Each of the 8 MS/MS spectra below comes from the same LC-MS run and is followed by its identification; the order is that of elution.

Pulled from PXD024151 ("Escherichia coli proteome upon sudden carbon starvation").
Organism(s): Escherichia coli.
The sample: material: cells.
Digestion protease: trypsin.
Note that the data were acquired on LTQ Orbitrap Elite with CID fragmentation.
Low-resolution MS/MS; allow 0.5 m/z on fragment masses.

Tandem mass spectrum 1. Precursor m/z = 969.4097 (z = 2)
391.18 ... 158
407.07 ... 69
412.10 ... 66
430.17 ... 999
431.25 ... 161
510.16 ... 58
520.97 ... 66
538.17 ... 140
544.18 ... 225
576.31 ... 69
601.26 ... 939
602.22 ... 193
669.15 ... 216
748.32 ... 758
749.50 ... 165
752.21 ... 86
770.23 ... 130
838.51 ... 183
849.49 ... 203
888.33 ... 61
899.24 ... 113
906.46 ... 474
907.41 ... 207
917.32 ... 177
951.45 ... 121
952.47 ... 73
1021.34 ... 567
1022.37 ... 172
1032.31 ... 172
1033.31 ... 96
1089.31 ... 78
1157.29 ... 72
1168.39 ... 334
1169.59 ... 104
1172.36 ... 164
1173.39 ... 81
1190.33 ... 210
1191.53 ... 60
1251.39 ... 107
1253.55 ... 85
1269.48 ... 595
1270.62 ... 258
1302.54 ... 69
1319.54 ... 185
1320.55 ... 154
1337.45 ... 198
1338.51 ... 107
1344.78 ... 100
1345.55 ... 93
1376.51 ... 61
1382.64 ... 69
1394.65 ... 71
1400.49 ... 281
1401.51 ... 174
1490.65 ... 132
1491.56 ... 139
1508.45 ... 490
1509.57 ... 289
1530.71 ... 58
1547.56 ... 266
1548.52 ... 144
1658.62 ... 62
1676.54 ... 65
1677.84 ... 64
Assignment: MMQFMTM(+15.99)DGTFGNPASR - 99%
Modifications: oxidation on M7; Matched intensity: 89%; Protein: Cysteine desulfurase IscS (iscS, P0A6B9)
Peak annotations:
391.18 ... 158 b3
407.07 ... 69 unknown
412.10 ... 66 y4-H2O
430.17 ... 999 y4
431.25 ... 161 y4 isotope
510.16 ... 58 a4
520.97 ... 66 unknown
538.17 ... 140 b4
544.18 ... 225 y5
576.31 ... 69 unknown
601.26 ... 939 y6
602.22 ... 193 y6 isotope
669.15 ... 216 b5
748.32 ... 758 y7
749.50 ... 165 y7 isotope
752.21 ... 86 b6-H2O
770.23 ... 130 b6
838.51 ... 183 y15++
849.49 ... 203 y8
888.33 ... 61 y9-H2O
899.24 ... 113 b7-H2O
906.46 ... 474 y9
907.41 ... 207 y9 isotope
917.32 ... 177 b7
951.45 ... 121 unknown
952.47 ... 73 unknown
1021.34 ... 567 y10
1022.37 ... 172 y10 isotope
1032.31 ... 172 b8
1033.31 ... 96 b8 isotope
1089.31 ... 78 b9
1157.29 ... 72 unknown
1168.39 ... 334 y11
1169.59 ... 104 y11 isotope
1172.36 ... 164 b10-H2O
1173.39 ... 81 b10-H2O isotope
1190.33 ... 210 b10
1191.53 ... 60 b10 isotope
1251.39 ... 107 y12-H2O
1253.55 ... 85 unknown
1269.48 ... 595 y12
1270.62 ... 258 y12 isotope
1302.54 ... 69 unknown
1319.54 ... 185 unknown
1320.55 ... 154 unknown
1337.45 ... 198 b11
1338.51 ... 107 b11 isotope
1344.78 ... 100 unknown
1345.55 ... 93 unknown
1376.51 ... 61 b12-H2O
1382.64 ... 69 y13-H2O
1394.65 ... 71 b12
1400.49 ... 281 y13
1401.51 ... 174 y13 isotope
1490.65 ... 132 unknown
1491.56 ... 139 b13-NH3
1508.45 ... 490 b13
1509.57 ... 289 b13 isotope
1530.71 ... 58 y14-NH3
1547.56 ... 266 y14
1548.52 ... 144 y14 isotope
1658.62 ... 62 unknown
1676.54 ... 65 b15
1677.84 ... 64 unknown

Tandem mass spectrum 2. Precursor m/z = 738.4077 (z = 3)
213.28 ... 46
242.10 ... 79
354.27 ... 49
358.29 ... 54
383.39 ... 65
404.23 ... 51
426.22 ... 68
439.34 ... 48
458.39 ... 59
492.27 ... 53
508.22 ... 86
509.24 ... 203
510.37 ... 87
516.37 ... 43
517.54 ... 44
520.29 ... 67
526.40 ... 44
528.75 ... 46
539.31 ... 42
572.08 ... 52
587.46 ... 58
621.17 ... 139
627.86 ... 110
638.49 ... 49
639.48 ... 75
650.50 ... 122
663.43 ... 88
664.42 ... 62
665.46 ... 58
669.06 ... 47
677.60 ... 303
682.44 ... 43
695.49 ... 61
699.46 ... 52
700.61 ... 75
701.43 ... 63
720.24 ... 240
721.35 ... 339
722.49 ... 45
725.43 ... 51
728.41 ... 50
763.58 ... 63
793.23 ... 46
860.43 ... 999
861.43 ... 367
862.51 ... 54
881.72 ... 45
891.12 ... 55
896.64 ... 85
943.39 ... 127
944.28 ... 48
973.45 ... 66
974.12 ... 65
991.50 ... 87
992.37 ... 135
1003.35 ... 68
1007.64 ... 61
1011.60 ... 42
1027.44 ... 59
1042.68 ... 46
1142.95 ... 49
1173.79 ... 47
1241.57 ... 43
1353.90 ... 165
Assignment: VLVNDKGGNLMVLPLDQM(+15.99)LK - 90%
Modifications: oxidation on M18; Matched intensity: 37%; Protein: Protein HflK (hflK, P0ABC8)
Peak annotations:
213.28 ... 46 b2
242.10 ... 79 unknown
354.27 ... 49 unknown
358.29 ... 54 unknown
383.39 ... 65 unknown
404.23 ... 51 unknown
426.22 ... 68 b4
439.34 ... 48 unknown
458.39 ... 59 unknown
492.27 ... 53 unknown
508.22 ... 86 unknown
509.24 ... 203 unknown
510.37 ... 87 unknown
516.37 ... 43 unknown
517.54 ... 44 unknown
520.29 ... 67 unknown
526.40 ... 44 unknown
528.75 ... 46 unknown
539.31 ... 42 unknown
572.08 ... 52 unknown
587.46 ... 58 unknown
621.17 ... 139 b12++
627.86 ... 110 unknown
638.49 ... 49 unknown
639.48 ... 75 unknown
650.50 ... 122 y5 or y11-NH3++
663.43 ... 88 unknown
664.42 ... 62 unknown
665.46 ... 58 unknown
669.06 ... 47 unknown
677.60 ... 303 b13++
682.44 ... 43 unknown
695.49 ... 61 unknown
699.46 ... 52 unknown
700.61 ... 75 unknown
701.43 ... 63 unknown
720.24 ... 240 unknown
721.35 ... 339 unknown
722.49 ... 45 unknown
725.43 ... 51 unknown
728.41 ... 50 unknown
763.58 ... 63 y6
793.23 ... 46 unknown
860.43 ... 999 y7
861.43 ... 367 y7 isotope
862.51 ... 54 unknown
881.72 ... 45 unknown
891.12 ... 55 unknown
896.64 ... 85 unknown
943.39 ... 127 unknown
944.28 ... 48 unknown
973.45 ... 66 y8
974.12 ... 65 unknown
991.50 ... 87 unknown
992.37 ... 135 unknown
1003.35 ... 68 unknown
1007.64 ... 61 unknown
1011.60 ... 42 unknown
1027.44 ... 59 unknown
1042.68 ... 46 unknown
1142.95 ... 49 unknown
1173.79 ... 47 unknown
1241.57 ... 43 unknown
1353.90 ... 165 b13

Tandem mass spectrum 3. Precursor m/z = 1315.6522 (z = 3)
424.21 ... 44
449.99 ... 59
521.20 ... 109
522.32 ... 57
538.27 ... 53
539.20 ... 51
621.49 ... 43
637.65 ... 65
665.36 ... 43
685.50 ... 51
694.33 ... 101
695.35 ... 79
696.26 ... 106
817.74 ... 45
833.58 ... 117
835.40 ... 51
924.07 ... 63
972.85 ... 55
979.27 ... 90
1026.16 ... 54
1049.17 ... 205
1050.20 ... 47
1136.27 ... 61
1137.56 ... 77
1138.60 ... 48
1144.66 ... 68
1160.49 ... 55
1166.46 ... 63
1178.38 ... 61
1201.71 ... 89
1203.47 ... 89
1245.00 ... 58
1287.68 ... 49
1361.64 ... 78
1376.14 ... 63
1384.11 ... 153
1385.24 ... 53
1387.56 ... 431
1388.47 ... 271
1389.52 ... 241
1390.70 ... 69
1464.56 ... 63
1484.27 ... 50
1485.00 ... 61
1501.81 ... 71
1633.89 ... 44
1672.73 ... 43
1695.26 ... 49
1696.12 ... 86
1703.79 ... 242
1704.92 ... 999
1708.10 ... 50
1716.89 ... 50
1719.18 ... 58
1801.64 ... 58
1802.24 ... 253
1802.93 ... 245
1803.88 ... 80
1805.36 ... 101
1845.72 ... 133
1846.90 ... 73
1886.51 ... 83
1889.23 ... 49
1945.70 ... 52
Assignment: ITQPVPGSAQSIGSFSNGC(+57.02)IVGADTLPIQSEHYQVMR - 90%
Modifications: carbamidomethylation on C19; Matched intensity: 38%; Protein: Penicillin-insensitive murein endopeptidase (mepA, Q8XCQ5)
Peak annotations:
424.21 ... 44 unknown
449.99 ... 59 unknown
521.20 ... 109 b5-H2O
522.32 ... 57 unknown
538.27 ... 53 unknown
539.20 ... 51 unknown
621.49 ... 43 unknown
637.65 ... 65 unknown
665.36 ... 43 a7
685.50 ... 51 unknown
694.33 ... 101 y11++
695.35 ... 79 unknown
696.26 ... 106 y5
817.74 ... 45 unknown
833.58 ... 117 y6 or b9-H2O
835.40 ... 51 unknown
924.07 ... 63 unknown
972.85 ... 55 unknown
979.27 ... 90 b10
1026.16 ... 54 unknown
1049.17 ... 205 y8
1050.20 ... 47 y8 isotope
1136.27 ... 61 y32+++
1137.56 ... 77 y20++
1138.60 ... 48 unknown
1144.66 ... 68 unknown
1160.49 ... 55 y9-NH3
1166.46 ... 63 unknown
1178.38 ... 61 unknown
1201.71 ... 89 y34+++
1203.47 ... 89 unknown
1245.00 ... 58 unknown
1287.68 ... 49 unknown
1361.64 ... 78 unknown
1376.14 ... 63 unknown
1384.11 ... 153 y25++
1385.24 ... 53 unknown
1387.56 ... 431 y11
1388.47 ... 271 y11 isotope
1389.52 ... 241 unknown
1390.70 ... 69 unknown
1464.56 ... 63 unknown
1484.27 ... 50 unknown
1485.00 ... 61 unknown
1501.81 ... 71 unknown
1633.89 ... 44 unknown
1672.73 ... 43 unknown
1695.26 ... 49 unknown
1696.12 ... 86 unknown
1703.79 ... 242 y32++
1704.92 ... 999 unknown
1708.10 ... 50 unknown
1716.89 ... 50 y14
1719.18 ... 58 unknown
1801.64 ... 58 unknown
1802.24 ... 253 y34++
1802.93 ... 245 unknown
1803.88 ... 80 unknown
1805.36 ... 101 unknown
1845.72 ... 133 unknown
1846.90 ... 73 unknown
1886.51 ... 83 unknown
1889.23 ... 49 unknown
1945.70 ... 52 unknown

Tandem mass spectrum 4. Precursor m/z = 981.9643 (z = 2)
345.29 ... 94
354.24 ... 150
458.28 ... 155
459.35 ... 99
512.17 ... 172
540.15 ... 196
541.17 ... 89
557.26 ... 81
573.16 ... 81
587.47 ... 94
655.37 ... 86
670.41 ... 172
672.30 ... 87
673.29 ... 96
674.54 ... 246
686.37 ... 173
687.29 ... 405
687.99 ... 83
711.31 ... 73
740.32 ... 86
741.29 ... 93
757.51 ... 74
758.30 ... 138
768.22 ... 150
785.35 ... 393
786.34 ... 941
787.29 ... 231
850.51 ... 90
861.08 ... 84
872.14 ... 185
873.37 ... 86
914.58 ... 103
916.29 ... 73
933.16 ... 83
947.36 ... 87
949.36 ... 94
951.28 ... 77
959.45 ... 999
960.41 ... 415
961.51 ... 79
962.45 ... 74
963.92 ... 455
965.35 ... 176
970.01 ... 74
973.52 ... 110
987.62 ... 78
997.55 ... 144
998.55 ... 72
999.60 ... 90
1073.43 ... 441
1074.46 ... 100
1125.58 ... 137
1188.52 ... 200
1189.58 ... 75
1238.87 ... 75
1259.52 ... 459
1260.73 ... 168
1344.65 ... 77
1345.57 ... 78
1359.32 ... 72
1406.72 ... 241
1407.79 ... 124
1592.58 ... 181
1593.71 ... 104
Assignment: QNQWFADNPGMSELGLR - 99%
Modifications: none; Matched intensity: 51%; Protein: Type I restriction enzyme EcoKI endonuclease subunit (hsdR, P08956)
Peak annotations:
345.29 ... 94 y3
354.24 ... 150 b3-NH3
458.28 ... 155 y4
459.35 ... 99 unknown
512.17 ... 172 unknown
540.15 ... 196 b4-NH3
541.17 ... 89 b4-NH3 isotope
557.26 ... 81 b4
573.16 ... 81 unknown
587.47 ... 94 y5
655.37 ... 86 unknown
670.41 ... 172 unknown
672.30 ... 87 unknown
673.29 ... 96 unknown
674.54 ... 246 y6
686.37 ... 173 b5-H2O
687.29 ... 405 b5-NH3
687.99 ... 83 unknown
711.31 ... 73 unknown
740.32 ... 86 unknown
741.29 ... 93 unknown
757.51 ... 74 b6-H2O
758.30 ... 138 b6-NH3
768.22 ... 150 unknown
785.35 ... 393 unknown
786.34 ... 941 unknown
787.29 ... 231 unknown
850.51 ... 90 unknown
861.08 ... 84 y15++
872.14 ... 185 b7-H2O
873.37 ... 86 unknown
914.58 ... 103 unknown
916.29 ... 73 unknown
933.16 ... 83 unknown
947.36 ... 87 unknown
949.36 ... 94 unknown
951.28 ... 77 unknown
959.45 ... 999 y9
960.41 ... 415 y9 isotope
961.51 ... 79 unknown
962.45 ... 74 unknown
963.92 ... 455 unknown
965.35 ... 176 unknown
970.01 ... 74 unknown
973.52 ... 110 unknown
987.62 ... 78 unknown
997.55 ... 144 unknown
998.55 ... 72 unknown
999.60 ... 90 unknown
1073.43 ... 441 y10
1074.46 ... 100 y10 isotope
1125.58 ... 137 unknown
1188.52 ... 200 y11
1189.58 ... 75 y11 isotope
1238.87 ... 75 unknown
1259.52 ... 459 y12
1260.73 ... 168 unknown
1344.65 ... 77 unknown
1345.57 ... 78 unknown
1359.32 ... 72 b12-NH3
1406.72 ... 241 y13
1407.79 ... 124 y13 isotope
1592.58 ... 181 y14
1593.71 ... 104 y14 isotope

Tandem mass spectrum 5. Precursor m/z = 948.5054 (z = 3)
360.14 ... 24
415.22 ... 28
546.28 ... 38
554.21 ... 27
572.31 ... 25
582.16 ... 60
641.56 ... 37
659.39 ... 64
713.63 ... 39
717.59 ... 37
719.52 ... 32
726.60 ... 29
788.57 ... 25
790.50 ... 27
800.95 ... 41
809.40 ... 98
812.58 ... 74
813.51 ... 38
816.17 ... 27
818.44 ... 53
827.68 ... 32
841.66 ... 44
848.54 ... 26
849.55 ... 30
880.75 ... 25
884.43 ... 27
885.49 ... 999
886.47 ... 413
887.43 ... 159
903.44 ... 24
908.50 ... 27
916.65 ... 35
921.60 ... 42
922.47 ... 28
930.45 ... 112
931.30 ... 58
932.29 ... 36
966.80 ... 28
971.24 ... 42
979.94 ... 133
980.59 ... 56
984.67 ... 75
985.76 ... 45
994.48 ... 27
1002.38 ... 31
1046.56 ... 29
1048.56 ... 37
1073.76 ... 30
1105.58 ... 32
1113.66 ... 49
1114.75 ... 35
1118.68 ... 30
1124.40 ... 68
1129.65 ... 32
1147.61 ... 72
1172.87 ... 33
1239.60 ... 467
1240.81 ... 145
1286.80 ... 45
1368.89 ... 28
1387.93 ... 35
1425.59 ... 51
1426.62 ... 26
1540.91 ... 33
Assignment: VAAEQSLITVEGDKASMEVPAPFAGVVK - 90%
Modifications: none; Matched intensity: 45%; Protein: Dihydrolipoyllysine-residue acetyltransferase component of pyruvate dehydrogenase complex (aceF, P06959)
Peak annotations:
360.14 ... 24 unknown
415.22 ... 28 unknown
546.28 ... 38 unknown
554.21 ... 27 unknown
572.31 ... 25 unknown
582.16 ... 60 unknown
641.56 ... 37 unknown
659.39 ... 64 unknown
713.63 ... 39 unknown
717.59 ... 37 y7
719.52 ... 32 unknown
726.60 ... 29 unknown
788.57 ... 25 y8
790.50 ... 27 unknown
800.95 ... 41 unknown
809.40 ... 98 unknown
812.58 ... 74 b8
813.51 ... 38 b8 isotope
816.17 ... 27 unknown
818.44 ... 53 unknown
827.68 ... 32 unknown
841.66 ... 44 unknown
848.54 ... 26 unknown
849.55 ... 30 unknown
880.75 ... 25 unknown
884.43 ... 27 unknown
885.49 ... 999 y9
886.47 ... 413 y9 isotope
887.43 ... 159 unknown
903.44 ... 24 unknown
908.50 ... 27 unknown
916.65 ... 35 y18++
921.60 ... 42 unknown
922.47 ... 28 unknown
930.45 ... 112 b18++
931.30 ... 58 unknown
932.29 ... 36 unknown
966.80 ... 28 unknown
971.24 ... 42 unknown
979.94 ... 133 b19++
980.59 ... 56 unknown
984.67 ... 75 y10
985.76 ... 45 y10 isotope
994.48 ... 27 unknown
1002.38 ... 31 unknown
1046.56 ... 29 unknown
1048.56 ... 37 unknown
1073.76 ... 30 unknown
1105.58 ... 32 unknown
1113.66 ... 49 y11
1114.75 ... 35 y11 isotope
1118.68 ... 30 unknown
1124.40 ... 68 unknown
1129.65 ... 32 y22++
1147.61 ... 72 unknown
1172.87 ... 33 unknown
1239.60 ... 467 unknown
1240.81 ... 145 unknown
1286.80 ... 45 unknown
1368.89 ... 28 unknown
1387.93 ... 35 unknown
1425.59 ... 51 unknown
1426.62 ... 26 unknown
1540.91 ... 33 unknown

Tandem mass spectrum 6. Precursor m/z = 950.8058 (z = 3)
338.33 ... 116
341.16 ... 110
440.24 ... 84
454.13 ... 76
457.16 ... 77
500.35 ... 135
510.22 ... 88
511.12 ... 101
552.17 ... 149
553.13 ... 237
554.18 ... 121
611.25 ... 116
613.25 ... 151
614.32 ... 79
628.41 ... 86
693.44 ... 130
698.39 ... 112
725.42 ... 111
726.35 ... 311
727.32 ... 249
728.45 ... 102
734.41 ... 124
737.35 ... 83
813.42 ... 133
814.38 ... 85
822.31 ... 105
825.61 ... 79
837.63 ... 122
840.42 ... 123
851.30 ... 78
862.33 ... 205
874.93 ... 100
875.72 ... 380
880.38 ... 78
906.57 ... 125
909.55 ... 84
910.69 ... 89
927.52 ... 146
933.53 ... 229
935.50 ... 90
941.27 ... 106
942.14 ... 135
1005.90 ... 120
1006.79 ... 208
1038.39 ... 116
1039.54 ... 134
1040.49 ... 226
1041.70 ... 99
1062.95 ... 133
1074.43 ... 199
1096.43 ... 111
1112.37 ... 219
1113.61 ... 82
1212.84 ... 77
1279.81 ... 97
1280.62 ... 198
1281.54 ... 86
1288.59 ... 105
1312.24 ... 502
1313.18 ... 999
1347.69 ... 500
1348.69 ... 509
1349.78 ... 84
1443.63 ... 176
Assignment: VQPGDMVLLSPAC(+57.02)ASLDQFKNFEQR - 90%
Modifications: carbamidomethylation on C13; Matched intensity: 20%; Protein: UDP-N-acetylmuramoylalanine--D-glutamate ligase (murD, Q8X9Y9)
Peak annotations:
338.33 ... 116 unknown
341.16 ... 110 unknown
440.24 ... 84 unknown
454.13 ... 76 unknown
457.16 ... 77 unknown
500.35 ... 135 unknown
510.22 ... 88 unknown
511.12 ... 101 unknown
552.17 ... 149 unknown
553.13 ... 237 unknown
554.18 ... 121 unknown
611.25 ... 116 b6-NH3
613.25 ... 151 unknown
614.32 ... 79 unknown
628.41 ... 86 b6
693.44 ... 130 y5
698.39 ... 112 unknown
725.42 ... 111 unknown
726.35 ... 311 unknown
727.32 ... 249 unknown
728.45 ... 102 unknown
734.41 ... 124 unknown
737.35 ... 83 unknown
813.42 ... 133 unknown
814.38 ... 85 unknown
822.31 ... 105 b8-H2O or y13++
825.61 ... 79 unknown
837.63 ... 122 unknown
840.42 ... 123 b8
851.30 ... 78 unknown
862.33 ... 205 unknown
874.93 ... 100 unknown
875.72 ... 380 unknown
880.38 ... 78 unknown
906.57 ... 125 unknown
909.55 ... 84 unknown
910.69 ... 89 unknown
927.52 ... 146 unknown
933.53 ... 229 unknown
935.50 ... 90 b9-H2O
941.27 ... 106 unknown
942.14 ... 135 b18++
1005.90 ... 120 y17++
1006.79 ... 208 unknown
1038.39 ... 116 unknown
1039.54 ... 134 unknown
1040.49 ... 226 b10
1041.70 ... 99 unknown
1062.95 ... 133 y18++
1074.43 ... 199 unknown
1096.43 ... 111 y8
1112.37 ... 219 y19++
1113.61 ... 82 unknown
1212.84 ... 77 unknown
1279.81 ... 97 unknown
1280.62 ... 198 unknown
1281.54 ... 86 unknown
1288.59 ... 105 unknown
1312.24 ... 502 y23++
1313.18 ... 999 unknown
1347.69 ... 500 unknown
1348.69 ... 509 unknown
1349.78 ... 84 unknown
1443.63 ... 176 unknown

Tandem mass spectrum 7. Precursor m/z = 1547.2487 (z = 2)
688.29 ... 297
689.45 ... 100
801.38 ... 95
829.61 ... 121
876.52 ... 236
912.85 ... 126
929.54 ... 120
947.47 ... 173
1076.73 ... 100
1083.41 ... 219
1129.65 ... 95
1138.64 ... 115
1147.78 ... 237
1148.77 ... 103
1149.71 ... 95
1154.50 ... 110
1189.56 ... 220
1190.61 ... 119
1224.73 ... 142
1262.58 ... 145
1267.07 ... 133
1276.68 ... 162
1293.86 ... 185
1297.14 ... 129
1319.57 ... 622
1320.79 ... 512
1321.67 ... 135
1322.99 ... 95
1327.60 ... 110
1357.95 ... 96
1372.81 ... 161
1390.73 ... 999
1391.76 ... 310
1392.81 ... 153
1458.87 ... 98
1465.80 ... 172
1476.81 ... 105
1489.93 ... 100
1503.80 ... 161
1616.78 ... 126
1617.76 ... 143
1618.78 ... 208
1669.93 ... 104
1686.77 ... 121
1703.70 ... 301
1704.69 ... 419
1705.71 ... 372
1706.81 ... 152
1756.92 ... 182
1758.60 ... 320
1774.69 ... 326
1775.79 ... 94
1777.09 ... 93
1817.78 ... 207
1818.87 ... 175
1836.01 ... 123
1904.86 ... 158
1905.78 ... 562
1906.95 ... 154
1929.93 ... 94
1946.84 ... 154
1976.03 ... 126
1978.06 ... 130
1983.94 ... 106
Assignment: TQFMGPEGVGNASLSNIAGDAAEGMLVTMPK - 99%
Modifications: none; Matched intensity: 62%; Protein: Leucine-specific-binding protein (livK, P04816)
Peak annotations:
688.29 ... 297 y6
689.45 ... 100 y6 isotope
801.38 ... 95 y7-H2O
829.61 ... 121 unknown
876.52 ... 236 y8
912.85 ... 126 unknown
929.54 ... 120 b9-H2O
947.47 ... 173 b9
1076.73 ... 100 y10
1083.41 ... 219 unknown
1129.65 ... 95 y11-H2O
1138.64 ... 115 unknown
1147.78 ... 237 y11
1148.77 ... 103 y11 isotope
1149.71 ... 95 unknown
1154.50 ... 110 unknown
1189.56 ... 220 b12
1190.61 ... 119 b12 isotope
1224.73 ... 142 unknown
1262.58 ... 145 y12
1267.07 ... 133 unknown
1276.68 ... 162 b13
1293.86 ... 185 y27++
1297.14 ... 129 unknown
1319.57 ... 622 y13
1320.79 ... 512 unknown
1321.67 ... 135 unknown
1322.99 ... 95 unknown
1327.60 ... 110 unknown
1357.95 ... 96 unknown
1372.81 ... 161 b14-NH3 or y14-H2O
1390.73 ... 999 y14
1391.76 ... 310 y14 isotope
1392.81 ... 153 unknown
1458.87 ... 98 unknown
1465.80 ... 172 unknown
1476.81 ... 105 b15
1489.93 ... 100 unknown
1503.80 ... 161 y15
1616.78 ... 126 unknown
1617.76 ... 143 y16
1618.78 ... 208 unknown
1669.93 ... 104 unknown
1686.77 ... 121 b17-NH3 or y17-H2O
1703.70 ... 301 b17
1704.69 ... 419 y17
1705.71 ... 372 y17 isotope
1706.81 ... 152 unknown
1756.92 ... 182 b18-H2O
1758.60 ... 320 unknown
1774.69 ... 326 b18
1775.79 ... 94 b18 isotope
1777.09 ... 93 unknown
1817.78 ... 207 y18
1818.87 ... 175 y18 isotope
1836.01 ... 123 unknown
1904.86 ... 158 y19
1905.78 ... 562 unknown
1906.95 ... 154 unknown
1929.93 ... 94 b20-NH3
1946.84 ... 154 b20
1976.03 ... 126 y20
1978.06 ... 130 unknown
1983.94 ... 106 unknown

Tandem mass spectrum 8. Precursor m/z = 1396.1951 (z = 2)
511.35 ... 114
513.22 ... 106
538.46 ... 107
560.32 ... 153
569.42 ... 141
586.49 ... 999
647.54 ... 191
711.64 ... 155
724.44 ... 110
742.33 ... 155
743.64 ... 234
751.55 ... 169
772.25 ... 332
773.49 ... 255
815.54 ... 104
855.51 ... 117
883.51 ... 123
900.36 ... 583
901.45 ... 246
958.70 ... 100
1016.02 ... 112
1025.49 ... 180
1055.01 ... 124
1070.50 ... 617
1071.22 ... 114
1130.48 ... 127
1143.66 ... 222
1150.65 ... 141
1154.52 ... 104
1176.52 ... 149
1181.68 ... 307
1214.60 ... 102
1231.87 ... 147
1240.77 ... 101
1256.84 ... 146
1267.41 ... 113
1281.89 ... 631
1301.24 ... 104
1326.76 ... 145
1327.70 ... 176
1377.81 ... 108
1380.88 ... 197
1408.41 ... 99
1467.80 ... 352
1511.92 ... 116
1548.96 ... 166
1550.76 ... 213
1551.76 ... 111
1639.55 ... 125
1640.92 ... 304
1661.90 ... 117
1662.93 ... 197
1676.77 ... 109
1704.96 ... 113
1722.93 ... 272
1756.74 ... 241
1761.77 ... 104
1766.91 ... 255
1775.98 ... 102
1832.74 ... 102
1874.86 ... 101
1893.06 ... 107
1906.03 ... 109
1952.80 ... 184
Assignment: DDPGPLFPWQQLAQQGIGAWPDAQR - 90%
Modifications: none; Matched intensity: 33%; Protein: N-acetylmuramoyl-L-alanine amidase AmiD (amiD, P75820)
Peak annotations:
511.35 ... 114 unknown
513.22 ... 106 unknown
538.46 ... 107 unknown
560.32 ... 153 unknown
569.42 ... 141 unknown
586.49 ... 999 y5
647.54 ... 191 unknown
711.64 ... 155 unknown
724.44 ... 110 b7-H2O
742.33 ... 155 b7
743.64 ... 234 unknown
751.55 ... 169 unknown
772.25 ... 332 y6
773.49 ... 255 unknown
815.54 ... 104 unknown
855.51 ... 117 unknown
883.51 ... 123 unknown
900.36 ... 583 y8
901.45 ... 246 y8 isotope
958.70 ... 100 unknown
1016.02 ... 112 unknown
1025.49 ... 180 b9
1055.01 ... 124 unknown
1070.50 ... 617 y10
1071.22 ... 114 unknown
1130.48 ... 127 unknown
1143.66 ... 222 unknown
1150.65 ... 141 unknown
1154.52 ... 104 unknown
1176.52 ... 149 unknown
1181.68 ... 307 unknown
1214.60 ... 102 unknown
1231.87 ... 147 unknown
1240.77 ... 101 unknown
1256.84 ... 146 unknown
1267.41 ... 113 unknown
1281.89 ... 631 unknown
1301.24 ... 104 unknown
1326.76 ... 145 y12
1327.70 ... 176 unknown
1377.81 ... 108 unknown
1380.88 ... 197 unknown
1408.41 ... 99 unknown
1467.80 ... 352 unknown
1511.92 ... 116 unknown
1548.96 ... 166 unknown
1550.76 ... 213 unknown
1551.76 ... 111 unknown
1639.55 ... 125 unknown
1640.92 ... 304 unknown
1661.90 ... 117 unknown
1662.93 ... 197 unknown
1676.77 ... 109 unknown
1704.96 ... 113 unknown
1722.93 ... 272 unknown
1756.74 ... 241 unknown
1761.77 ... 104 b16-NH3
1766.91 ... 255 y16
1775.98 ... 102 unknown
1832.74 ... 102 unknown
1874.86 ... 101 b17-NH3
1893.06 ... 107 unknown
1906.03 ... 109 unknown
1952.80 ... 184 y17